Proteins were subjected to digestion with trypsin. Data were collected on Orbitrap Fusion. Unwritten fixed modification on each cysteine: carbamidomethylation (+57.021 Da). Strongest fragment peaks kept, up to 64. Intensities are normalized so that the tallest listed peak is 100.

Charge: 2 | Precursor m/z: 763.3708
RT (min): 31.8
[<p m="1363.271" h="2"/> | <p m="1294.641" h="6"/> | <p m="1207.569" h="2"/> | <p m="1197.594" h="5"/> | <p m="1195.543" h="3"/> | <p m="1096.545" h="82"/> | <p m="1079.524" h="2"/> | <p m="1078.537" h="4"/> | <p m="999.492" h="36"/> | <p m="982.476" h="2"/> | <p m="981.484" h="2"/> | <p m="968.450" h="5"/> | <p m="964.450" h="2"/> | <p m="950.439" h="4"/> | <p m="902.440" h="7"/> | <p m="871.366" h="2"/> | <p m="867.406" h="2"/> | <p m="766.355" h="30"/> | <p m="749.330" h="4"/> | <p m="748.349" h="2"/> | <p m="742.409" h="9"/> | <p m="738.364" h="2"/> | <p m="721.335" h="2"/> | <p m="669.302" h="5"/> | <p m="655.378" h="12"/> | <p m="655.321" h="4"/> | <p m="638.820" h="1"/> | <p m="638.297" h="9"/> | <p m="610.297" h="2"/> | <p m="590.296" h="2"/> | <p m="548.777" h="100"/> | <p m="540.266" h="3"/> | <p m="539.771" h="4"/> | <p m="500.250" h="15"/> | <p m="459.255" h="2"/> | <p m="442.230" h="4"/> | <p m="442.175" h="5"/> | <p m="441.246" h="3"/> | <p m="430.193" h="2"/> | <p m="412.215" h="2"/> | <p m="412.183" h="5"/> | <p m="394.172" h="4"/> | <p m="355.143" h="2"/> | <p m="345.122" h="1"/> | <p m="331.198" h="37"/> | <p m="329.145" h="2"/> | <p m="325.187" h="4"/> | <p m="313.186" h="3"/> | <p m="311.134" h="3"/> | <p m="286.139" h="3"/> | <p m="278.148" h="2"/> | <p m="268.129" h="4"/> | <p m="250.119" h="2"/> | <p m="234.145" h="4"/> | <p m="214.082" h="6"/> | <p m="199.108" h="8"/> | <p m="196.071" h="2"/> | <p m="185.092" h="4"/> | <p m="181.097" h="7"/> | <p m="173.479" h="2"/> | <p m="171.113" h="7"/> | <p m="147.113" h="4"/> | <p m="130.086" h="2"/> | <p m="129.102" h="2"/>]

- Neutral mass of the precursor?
  1524.727 Da, i.e. (m/z − 1.00728) × 2.

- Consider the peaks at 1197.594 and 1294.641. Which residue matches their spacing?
  Gap of 97.047 observed, consistent with residue mass 97.053 for proline (P).

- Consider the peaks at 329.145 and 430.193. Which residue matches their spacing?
  The gap amounts to 101.048; the matching residue is threonine (T) at residue mass 101.048.

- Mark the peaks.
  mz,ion
147.113,y1
234.145,y2
331.198,y3
459.255,y4
655.378,y6
742.409,y7
902.440,y8
999.492,y9
500.250,y9++
1096.545,y10
548.777,y10++
1197.594,y11
1294.641,y12
329.145,b4
430.193,b5
871.366,b9
1195.543,b12
129.102,y1-H2O
130.086,y1-NH3
313.186,y3-H2O
441.246,y4-H2O
442.230,y4-NH3
981.484,y9-H2O
1078.537,y10-H2O
1079.524,y10-NH3
539.771,y10-H2O++
540.266,y10-NH3++
590.296,y11-H2O++
638.820,y12-H2O++
214.082,b3-H2O
311.134,b4-H2O
412.183,b5-H2O
171.113,int PT-CO
181.097,int PT-H2O
185.092,int SP
199.108,int PT
268.129,int SPT-H2O
286.139,int SPT
325.187,int PVQ
345.122,int PCS
355.143,int PPC
442.175,int PPCS
638.297,int PPCSPV
669.302,int PCSPVQ

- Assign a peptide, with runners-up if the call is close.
  GSSPTPPCSPVQPSK, confident, 99%

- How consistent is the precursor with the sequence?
  With a calculated m/z of 763.3694, the error comes to +1.8 ppm.

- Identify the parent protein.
  Double-stranded RNA-binding protein Staufen homolog 2 (STAU2, Q9NUL3), residues 484 to 498.

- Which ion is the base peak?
  The peak at m/z 548.777 is assigned to y10++, which represents the last 10 residues (PPCSPVQPSK), charge 2+.

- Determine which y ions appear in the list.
  y1, y2, y3, y4, y6, y7, y8, y9, y10, y11 and y12.